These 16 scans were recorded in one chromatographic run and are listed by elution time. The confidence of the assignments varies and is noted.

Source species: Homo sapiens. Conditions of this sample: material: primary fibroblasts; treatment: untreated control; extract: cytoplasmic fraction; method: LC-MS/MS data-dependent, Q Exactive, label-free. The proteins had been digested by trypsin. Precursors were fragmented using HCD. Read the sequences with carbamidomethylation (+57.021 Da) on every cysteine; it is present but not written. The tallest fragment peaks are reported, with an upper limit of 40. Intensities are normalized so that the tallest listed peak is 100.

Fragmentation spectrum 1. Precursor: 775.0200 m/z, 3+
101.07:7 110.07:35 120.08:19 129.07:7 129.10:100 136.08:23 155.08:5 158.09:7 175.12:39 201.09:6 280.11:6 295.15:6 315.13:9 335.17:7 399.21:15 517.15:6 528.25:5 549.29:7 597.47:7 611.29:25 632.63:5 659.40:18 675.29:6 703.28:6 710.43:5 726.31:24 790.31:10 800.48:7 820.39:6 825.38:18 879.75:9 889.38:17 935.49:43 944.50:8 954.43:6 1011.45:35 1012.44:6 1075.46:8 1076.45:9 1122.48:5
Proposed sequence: KLCFKENAEQGEVDM[+15.9949]ESHR (90%)
PTMs: oxidation on M15 | Monoisotopic mass: 2322.0369 Da | Mass error: +0.6 ppm | Protein: CD99 antigen (CD99, P14209) | Residues whose order the peaks leave open: K1-F4, K5-Q10, G11-E12, S17-H18
Peaks accounted for:
- 175.12: y1
- 1011.45: y9-CH4SO
- 110.07: imm H
- 611.29: y5-CH4SO
- 726.31: y6-CH4SO
- 120.08: imm F
- 889.38: y7
- 399.21: y3
- 790.31: y6
- 315.13: int ENA
- 1076.45: y9 13C
- 1075.46: y9
- 158.09: y1-NH3
- 549.29: b4
- 101.07: imm Q
- 675.29: y5
- 954.43: y8-CH4SO
- 295.15: y2-NH3
- 528.25: y4

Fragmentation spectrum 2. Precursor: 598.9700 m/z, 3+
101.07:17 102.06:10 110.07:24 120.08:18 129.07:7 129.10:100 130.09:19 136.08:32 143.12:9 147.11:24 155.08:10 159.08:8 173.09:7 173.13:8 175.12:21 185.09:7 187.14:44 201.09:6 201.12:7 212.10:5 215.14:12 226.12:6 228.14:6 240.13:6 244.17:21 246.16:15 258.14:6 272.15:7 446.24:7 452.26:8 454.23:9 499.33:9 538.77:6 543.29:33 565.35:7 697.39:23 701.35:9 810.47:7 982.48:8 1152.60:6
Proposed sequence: QALRLPGEGGN[+0.9840]GTPAEAR (70%) or Q[+0.9840]ALRLPGEGGNGTPAEAR (20%)
Same sequence; the site is what is uncertain.
Protein: Tumor suppressor candidate gene 1 protein (TUSC1, Q2TAM9)
Peaks accounted for (top candidate):
- 543.29: y5
- 175.12: y1
- 101.07: a1
- 246.16: y2
- 102.06: imm E
- 701.35: y7
- 452.26: b4-NH3
- 565.35: b5-NH3
- 272.15: y5^2
- 446.24: y4
- 538.77: b11-H2O^2

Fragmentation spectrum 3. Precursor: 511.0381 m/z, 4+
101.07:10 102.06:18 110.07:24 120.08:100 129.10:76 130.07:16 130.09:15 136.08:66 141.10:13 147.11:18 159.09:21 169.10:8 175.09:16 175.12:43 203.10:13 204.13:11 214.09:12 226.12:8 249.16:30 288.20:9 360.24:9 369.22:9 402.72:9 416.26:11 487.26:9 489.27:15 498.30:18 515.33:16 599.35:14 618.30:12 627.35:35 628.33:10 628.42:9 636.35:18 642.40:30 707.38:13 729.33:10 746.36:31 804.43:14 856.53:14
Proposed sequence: RLVEEVTDDKTLPKLER (90%)
PTMs: none | Monoisotopic mass: 2040.1215 Da | Mass error: +0.9 ppm | Protein: Guanosine-3',5'-bis(diphosphate) 3'-pyrophosphohydrolase MESH1 (HDDC3, Q8N4P3) | Residues whose order the peaks leave open: R1-E4, V6-K10, T11-L12, P13-E16
Peaks accounted for:
- 175.12: y1
- 627.35: b5
- 642.40: y5
- 498.30: b4
- 102.06: imm E
- 599.35: a5
- 804.43: b14-NH3^2
- 856.53: y7

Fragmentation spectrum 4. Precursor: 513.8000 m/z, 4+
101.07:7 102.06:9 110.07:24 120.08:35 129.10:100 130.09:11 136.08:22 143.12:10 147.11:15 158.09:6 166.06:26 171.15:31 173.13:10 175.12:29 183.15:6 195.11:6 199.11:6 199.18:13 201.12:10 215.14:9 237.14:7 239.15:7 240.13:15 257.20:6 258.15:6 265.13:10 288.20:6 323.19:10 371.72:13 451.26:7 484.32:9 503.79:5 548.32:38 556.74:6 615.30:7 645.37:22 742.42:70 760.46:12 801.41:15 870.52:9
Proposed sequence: VVKELEDLQKKPPPYLR (90%)
PTMs: none | Monoisotopic mass: 2051.1779 Da | Mass error: -3.4 ppm | Protein: Ubiquitin/ISG15-conjugating enzyme E2 L6 (UBE2L6, O14933) | Residues whose order the peaks leave open: V1-K10
Peaks accounted for:
- 742.42: y6
- 548.32: y4
- 171.15: a2
- 175.12: y1
- 136.08: imm Y
- 645.37: y5
- 371.72: y6^2
- 323.19: y5^2
- 870.52: y7
- 102.06: imm E
- 451.26: y3
- 101.07: imm Q
- 158.09: y1-NH3
- 288.20: y2

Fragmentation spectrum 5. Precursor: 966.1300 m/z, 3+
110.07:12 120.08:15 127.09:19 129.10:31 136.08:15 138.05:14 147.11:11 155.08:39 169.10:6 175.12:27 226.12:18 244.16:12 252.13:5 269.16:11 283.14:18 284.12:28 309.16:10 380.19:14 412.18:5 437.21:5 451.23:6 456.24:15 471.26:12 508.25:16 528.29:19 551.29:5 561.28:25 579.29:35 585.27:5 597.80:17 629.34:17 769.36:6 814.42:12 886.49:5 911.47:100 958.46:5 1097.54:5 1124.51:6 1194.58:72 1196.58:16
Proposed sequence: GPPGAAGAPGPQGFQGPAGEPGEPGQTGPAGAR isolated at M+1 (85%)
PTMs: none | Monoisotopic mass: 2894.3696 Da | Protein: Collagen alpha-2(I) chain (COL1A2, P08123) | Residues whose order the peaks leave open: G1-P2, P9-Q12, G13-E20, G22-E23, G25-Q26, P29-A32
Peaks accounted for:
- 911.47: y10
- 1194.58: y13
- 155.08: b2
- 579.29: b8
- 284.12: int GEP
- 175.12: y1
- 561.28: b8-H2O
- 127.09: a2
- 528.29: y6
- 226.12: int PQ
- 283.14: int GPQ
- 629.34: y7
- 597.80: y13^2
- 508.25: b7
- 456.24: y10^2
- 120.08: imm F
- 380.19: b5
- 471.26: y5
- 814.42: y9
- 309.16: b4
- 451.23: b6
- 169.10: int AP
- 1097.54: y12
- 958.46: b12
- 252.13: b3
- 551.29: a8
- 437.21: int PGPQG
- 412.18: int EPGQ

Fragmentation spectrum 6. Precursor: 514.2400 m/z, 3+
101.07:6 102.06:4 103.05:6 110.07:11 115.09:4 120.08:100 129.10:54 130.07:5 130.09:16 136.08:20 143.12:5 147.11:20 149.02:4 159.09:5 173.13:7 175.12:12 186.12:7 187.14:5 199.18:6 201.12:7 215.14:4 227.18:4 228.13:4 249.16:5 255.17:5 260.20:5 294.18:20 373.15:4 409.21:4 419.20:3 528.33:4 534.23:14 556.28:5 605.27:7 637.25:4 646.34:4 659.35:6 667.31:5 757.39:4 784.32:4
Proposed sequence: FGKYM[+15.9949]DVQFDFK (85%) or FGKYM[+15.9949]DINFDFK (5%)
The evidence is split between these peptides.
PTMs: oxidation on M5 | Monoisotopic mass: 1539.7068 Da | Mass error: -5.6 ppm | Protein: Unconventional myosin-Ic (MYO1C, O00159) | Residues whose order the peaks leave open: F1-Q8
Peaks accounted for (top candidate):
- 120.08: imm F
- 129.10: y1-H2O
- 294.18: y2
- 136.08: imm Y
- 147.11: y1
- 130.09: y1-NH3
- 186.12: int GK
- 101.07: imm Q
- 667.31: y5-NH3
- 556.28: y4
- 409.21: y3
- 228.13: int VQ

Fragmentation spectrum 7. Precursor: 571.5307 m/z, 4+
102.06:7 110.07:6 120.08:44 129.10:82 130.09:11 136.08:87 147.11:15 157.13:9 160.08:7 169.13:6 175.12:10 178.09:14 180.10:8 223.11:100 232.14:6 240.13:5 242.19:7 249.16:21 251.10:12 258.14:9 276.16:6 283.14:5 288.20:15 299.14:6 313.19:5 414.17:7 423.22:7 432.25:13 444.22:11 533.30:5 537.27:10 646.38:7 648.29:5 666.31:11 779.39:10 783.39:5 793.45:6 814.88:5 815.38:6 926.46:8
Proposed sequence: SYYLKPSKM[+15.9949]NEFLENFEK (99%)
PTMs: oxidation on M9 | Monoisotopic mass: 2282.0929 Da | Mass error: +0.3 ppm | Protein: Protein NipSnap homolog 3A (NIPSNAP3A, Q9UFN0) | Residues whose order the peaks leave open: S1-Y2, L4-K5, P6-E11
Peaks accounted for:
- 223.11: a2
- 136.08: imm Y
- 129.10: y1-H2O
- 120.08: imm F
- 147.11: y1
- 251.10: b2
- 666.31: y5
- 130.09: y1-NH3
- 537.27: y4
- 779.39: y6
- 258.14: y2-H2O
- 926.46: y7
- 423.22: y3
- 242.19: int LK
- 414.17: b3
- 102.06: imm E
- 276.16: y2
- 815.38: y13^2 13C
- 313.19: int KPS
- 648.29: y5-H2O
- 814.88: y13^2

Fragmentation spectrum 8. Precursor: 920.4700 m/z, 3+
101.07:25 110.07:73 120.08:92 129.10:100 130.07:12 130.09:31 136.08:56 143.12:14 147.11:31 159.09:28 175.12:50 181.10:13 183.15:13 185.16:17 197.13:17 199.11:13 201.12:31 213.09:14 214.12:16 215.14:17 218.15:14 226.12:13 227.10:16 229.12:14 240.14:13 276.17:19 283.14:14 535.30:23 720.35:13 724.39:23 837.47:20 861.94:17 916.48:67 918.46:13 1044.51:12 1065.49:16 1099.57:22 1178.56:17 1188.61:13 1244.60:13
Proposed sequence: QKEVNENFAIDLIAEQPVSEVETR isolated at M+1 (90%)
PTMs: none | Monoisotopic mass: 2757.3821 Da | Protein: NADH dehydrogenase [ubiquinone] iron-sulfur protein 6, mitochondrial (NDUFS6, O75380) | Residues whose order the peaks leave open: Q1-I13, A14-E15, P17-V18, S19-E22
Peaks accounted for:
- 120.08: b2-H2O^2
- 916.48: y8
- 175.12: y1
- 101.07: a1
- 276.17: y2
- 1178.56: y21-NH3^2
- 1244.60: y11
- 240.14: b2-NH3
- 720.35: y6
- 1044.51: y9

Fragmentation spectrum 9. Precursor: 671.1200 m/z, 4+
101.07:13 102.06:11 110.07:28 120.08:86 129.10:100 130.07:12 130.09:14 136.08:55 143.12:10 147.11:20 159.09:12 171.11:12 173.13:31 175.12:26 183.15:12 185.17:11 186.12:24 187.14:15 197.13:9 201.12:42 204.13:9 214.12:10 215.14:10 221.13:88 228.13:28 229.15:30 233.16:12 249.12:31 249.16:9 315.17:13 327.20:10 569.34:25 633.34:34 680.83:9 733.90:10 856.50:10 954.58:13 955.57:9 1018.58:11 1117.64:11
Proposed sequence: TFINVVKNEGITALYSGLKPTM[+15.9949]IR (60%)
Peaks accounted for:
- 221.13: a2
- 120.08: imm F
- 136.08: imm Y
- 633.34: y5
- 249.12: b2
- 175.12: y1
- 569.34: y5-CH4SO
- 954.58: y9-CH4SO
- 1117.64: y10-CH4SO
- 1018.58: y9
- 102.06: imm E
- 733.90: y13^2
- 327.20: int INV
- 856.50: y7-H2O

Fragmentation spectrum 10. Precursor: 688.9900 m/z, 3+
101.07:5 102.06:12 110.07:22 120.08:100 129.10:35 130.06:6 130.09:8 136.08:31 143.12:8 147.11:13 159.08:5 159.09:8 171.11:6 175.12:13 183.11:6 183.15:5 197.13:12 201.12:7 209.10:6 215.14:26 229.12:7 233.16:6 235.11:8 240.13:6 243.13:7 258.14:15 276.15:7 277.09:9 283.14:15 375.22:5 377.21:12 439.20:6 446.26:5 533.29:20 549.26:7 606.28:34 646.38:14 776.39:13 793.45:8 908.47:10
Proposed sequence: FYQAEM[+15.9949]EELDFISAVEK (99%)
PTMs: oxidation on M6 | Monoisotopic mass: 2063.9398 Da | Mass error: +4.1 ppm | Protein: Serpin B6 (SERPINB6, P35237) | Residues whose order the peaks leave open: F1-Q3, A4-L9
Peaks accounted for:
- 120.08: imm F
- 129.10: y1-H2O
- 136.08: imm Y
- 215.14: int EL-CO
- 533.29: y5
- 283.14: a2
- 258.14: y2-H2O
- 646.38: y6
- 147.11: y1
- 102.06: imm E
- 908.47: y8
- 277.09: int EM[+15.9949]
- 130.09: y1-NH3
- 793.45: y7
- 143.12: int AV-CO
- 243.13: int EL
- 201.12: int IS
- 229.12: int LD
- 276.15: y2
- 439.20: b3
- 183.11: int IS-H2O
- 171.11: int AV
- 375.22: y3
- 159.08: int SA
- 101.07: imm Q
- 446.26: y4

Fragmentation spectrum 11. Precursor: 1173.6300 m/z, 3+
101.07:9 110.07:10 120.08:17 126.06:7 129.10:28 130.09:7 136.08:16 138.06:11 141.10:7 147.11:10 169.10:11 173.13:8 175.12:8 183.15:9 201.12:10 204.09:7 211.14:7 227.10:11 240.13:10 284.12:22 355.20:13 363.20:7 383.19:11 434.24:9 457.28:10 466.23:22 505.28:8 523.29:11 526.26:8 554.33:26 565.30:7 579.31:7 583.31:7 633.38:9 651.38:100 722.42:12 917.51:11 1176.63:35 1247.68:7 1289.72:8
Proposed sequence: LPPGVDPAAVTSALSPEGVLSIQ[+0.9840]AAPASAQAPPPAAAK (70%) or LPPGVDPAAVTSALSPEGVLSIQAAPASAQAPPPAAAK isolated at M+1 (15%)
The 1 Da shift has two readings: isotope or deamidation.
Protein: Heat shock protein beta-6 (HSPB6, O14558)
Peaks accounted for (top candidate):
- 651.38: y7
- 1176.63: b13
- 129.10: y1-H2O
- 554.33: y6
- 284.12: int DPA
- 466.23: int PPGVD
- 722.42: y8
- 383.19: int VDPA
- 227.10: int PE
- 917.51: b10
- 169.10: int PA
- 147.11: y1
- 240.13: int PAA
- 201.12: y2-NH3
- 457.28: y5
- 434.24: int PPPAA
- 183.15: a2
- 101.07: imm Q
- 526.26: int PASAQA
- 505.28: int PPPAAA
- 1289.72: b14
- 583.31: int PEGVLS
- 363.20: int APPP
- 579.31: b6
- 211.14: b2
- 141.10: int PA-CO
- 1247.68: y14
- 130.09: y1-NH3

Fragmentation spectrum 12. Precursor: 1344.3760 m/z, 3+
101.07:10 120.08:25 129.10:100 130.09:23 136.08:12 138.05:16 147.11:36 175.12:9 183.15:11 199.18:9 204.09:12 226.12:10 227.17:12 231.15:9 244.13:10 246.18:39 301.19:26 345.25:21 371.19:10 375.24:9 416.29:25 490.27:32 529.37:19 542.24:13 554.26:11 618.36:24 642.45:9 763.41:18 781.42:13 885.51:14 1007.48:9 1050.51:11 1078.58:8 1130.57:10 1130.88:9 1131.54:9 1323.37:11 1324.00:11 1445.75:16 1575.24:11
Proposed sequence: KVFDKYM[+15.9949]TISGFQIEETIDRETSGNLEQLLLAVVK (90%)
PTMs: oxidation on M7 | Monoisotopic mass: 4030.0973 Da | Mass error: +2.2 ppm | Protein: Annexin A5 (ANXA5, P08758) | Residues whose order the peaks leave open: K1-F3, M7-D19, R20-L29
Peaks accounted for:
- 129.10: y1-H2O
- 246.18: y2
- 147.11: y1
- 490.27: b4
- 416.29: y4
- 120.08: imm F
- 618.36: b5
- 130.09: y1-NH3
- 345.25: y3
- 529.37: y5
- 763.41: b6-H2O
- 885.51: y16^2
- 781.42: b6
- 136.08: imm Y
- 227.17: int LL
- 554.26: int FDKY
- 101.07: imm Q
- 244.13: int DK
- 371.19: int QIE
- 1131.54: b19^2
- 642.45: y6
- 199.18: int LL-CO
- 375.24: b3

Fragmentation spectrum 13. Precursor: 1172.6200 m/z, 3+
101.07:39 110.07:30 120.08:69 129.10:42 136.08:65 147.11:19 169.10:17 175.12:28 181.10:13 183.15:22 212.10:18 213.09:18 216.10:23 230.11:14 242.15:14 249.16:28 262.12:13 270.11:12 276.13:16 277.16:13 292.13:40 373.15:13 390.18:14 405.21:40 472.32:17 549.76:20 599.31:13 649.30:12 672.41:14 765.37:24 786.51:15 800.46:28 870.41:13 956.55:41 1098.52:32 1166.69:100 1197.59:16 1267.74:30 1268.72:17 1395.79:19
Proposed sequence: VAAHFGATDLDVANFYVSQLQTPIGVQAEALLR isolated at M+1 (90%)
PTMs: none | Monoisotopic mass: 3513.8256 Da | Protein: Gem-associated protein 7 (GEMIN7, Q9H840) | Residues whose order the peaks leave open: V1-A3, H4-D9, L10-D11, A13-F15, Y16-L20, P23-I24, G25-V26, A28-E29, A30-L32
Peaks accounted for:
- 1166.69: y11
- 120.08: imm F
- 136.08: imm Y
- 956.55: y9
- 101.07: imm Q
- 1098.52: b11
- 1267.74: y12
- 110.07: imm H
- 175.12: y1
- 800.46: y7
- 765.37: b15^2
- 216.10: int SQ
- 549.76: b11^2
- 1395.79: y13
- 212.10: int QT-H2O
- 472.32: y4
- 276.13: int FGA
- 1197.59: b12
- 672.41: y6
- 242.15: b3
- 230.11: int QT
- 870.41: b9
- 262.12: int NF

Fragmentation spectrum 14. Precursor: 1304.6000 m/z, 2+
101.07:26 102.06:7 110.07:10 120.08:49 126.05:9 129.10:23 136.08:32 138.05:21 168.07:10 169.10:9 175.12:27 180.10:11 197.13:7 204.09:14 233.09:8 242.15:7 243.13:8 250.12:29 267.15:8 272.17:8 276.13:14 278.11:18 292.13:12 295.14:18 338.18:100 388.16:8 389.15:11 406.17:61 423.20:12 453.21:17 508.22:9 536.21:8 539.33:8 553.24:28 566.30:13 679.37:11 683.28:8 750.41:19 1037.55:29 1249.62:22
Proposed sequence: NYQFFIGEN[+0.9840]MNPDGMVALLDYR (50%) or NYQFFIGENMN[+0.9840]PDGMVALLDYR (35%) or NYQFFIGENMNPDGMVALLDYR isolated at M+1 (15%)
Protein: Translationally-controlled tumor protein (TPT1, P13693)
Peaks accounted for (top candidate):
- 338.18: y2
- 406.17: b3
- 120.08: imm F
- 136.08: imm Y
- 1037.55: y9
- 250.12: a2
- 553.24: b4
- 175.12: y1
- 101.07: imm Q
- 1249.62: y11
- 750.41: y6
- 278.11: b2
- 295.14: int FF
- 453.21: y3
- 276.13: int QF
- 566.30: y4
- 292.13: int YQ
- 423.20: int QFF
- 389.15: b3-NH3
- 679.37: y5
- 683.28: b5-NH3
- 267.15: int FF-CO
- 536.21: b4-NH3
- 388.16: b3-H2O
- 102.06: imm E

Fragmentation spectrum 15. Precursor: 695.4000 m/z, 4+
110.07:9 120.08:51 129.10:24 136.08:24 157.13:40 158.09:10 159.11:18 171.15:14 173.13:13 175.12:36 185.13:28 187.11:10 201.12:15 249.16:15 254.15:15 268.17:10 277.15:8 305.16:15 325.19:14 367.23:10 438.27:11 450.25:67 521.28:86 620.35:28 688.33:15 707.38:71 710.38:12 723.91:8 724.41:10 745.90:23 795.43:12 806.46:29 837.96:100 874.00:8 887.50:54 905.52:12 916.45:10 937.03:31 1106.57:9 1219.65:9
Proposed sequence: ALASILLQDHIRDLDVVVVSVAGAFR isolated at M+1 (90%)
PTMs: none | Monoisotopic mass: 2776.5599 Da | Protein: Atlastin-3 (ATL3, Q6DD88) | Residues whose order the peaks leave open: A1-L2, A3-D13, L14-D15, G23-F25
Peaks accounted for:
- 837.96: b15^2
- 521.28: y5
- 707.38: y7
- 450.25: y4
- 887.50: b16^2
- 120.08: imm F
- 157.13: a2
- 175.12: y1
- 937.03: b17^2
- 806.46: y8
- 620.35: y6
- 185.13: b2
- 159.11: int VS-CO
- 201.12: int SI
- 305.16: y2-NH3
- 325.19: b4-H2O
- 173.13: int SI-CO
- 905.52: y9
- 438.27: b5-H2O
- 187.11: int VS
- 724.41: b13^2 13C
- 158.09: y1-NH3
- 110.07: imm H
- 723.91: b13^2

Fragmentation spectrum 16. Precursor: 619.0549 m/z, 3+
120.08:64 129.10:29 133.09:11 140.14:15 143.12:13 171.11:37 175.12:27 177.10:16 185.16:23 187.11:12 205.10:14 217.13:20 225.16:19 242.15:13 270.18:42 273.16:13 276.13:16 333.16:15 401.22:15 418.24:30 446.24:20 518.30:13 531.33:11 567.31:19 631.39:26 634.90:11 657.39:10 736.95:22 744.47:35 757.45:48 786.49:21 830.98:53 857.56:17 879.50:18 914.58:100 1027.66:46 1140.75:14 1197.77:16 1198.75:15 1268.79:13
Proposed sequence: LGVIGFAGLIGLLLARGSK (99%)
PTMs: none | Monoisotopic mass: 1854.1455 Da | Mass error: -1.4 ppm | Protein: MICOS complex subunit MIC26 (APOO, Q9BUR5) | Residues whose order the peaks leave open: L1-G2, G5-F6, A15-K19
Peaks accounted for:
- 914.58: y9
- 120.08: imm F
- 1027.66: y10
- 270.18: b3
- 171.11: b2
- 744.47: y7
- 129.10: y1-H2O
- 631.39: y6
- 736.95: y15^2
- 857.56: y8
- 276.13: int GFA
- 1197.77: y12
- 177.10: int GF-CO
- 333.16: int GFAG
- 1140.75: y11
- 205.10: int GF
- 143.12: a2
- 242.15: int AGL
- 518.30: y5
- 634.90: y13^2